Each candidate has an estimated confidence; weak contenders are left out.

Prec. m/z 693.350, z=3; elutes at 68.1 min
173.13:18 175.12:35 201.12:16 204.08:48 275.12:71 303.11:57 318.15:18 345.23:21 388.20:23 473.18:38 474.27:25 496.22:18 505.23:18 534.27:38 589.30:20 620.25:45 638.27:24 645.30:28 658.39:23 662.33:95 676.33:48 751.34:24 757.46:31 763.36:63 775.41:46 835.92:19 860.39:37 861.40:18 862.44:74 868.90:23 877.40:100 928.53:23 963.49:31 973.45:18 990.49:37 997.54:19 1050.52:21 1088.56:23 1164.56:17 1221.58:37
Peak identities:
175.12: y1
345.23: y3
474.27: y4
589.30: y5
658.39: b5
676.33: y6
757.46: b6
763.36: y7
860.39: y8-NH3
877.40: y8
928.53: b9
973.45: y9-NH3
990.49: y9
1088.56: b10
Peptide candidates:
1. [+57.0215]-KPVLYVGGGC[+57.0215]LNSSDELGR	uncertain
2. K[+57.0215]PVLYVGGGC[+57.0215]LNSSDELGR	outside chance
Too few site-determining ions to place the modification firmly.
Neutral mass: 2077.028 Da

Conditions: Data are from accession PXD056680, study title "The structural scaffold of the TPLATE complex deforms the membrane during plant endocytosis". This one is from Arabidopsis thaliana. The proteins underwent trypsin digestion.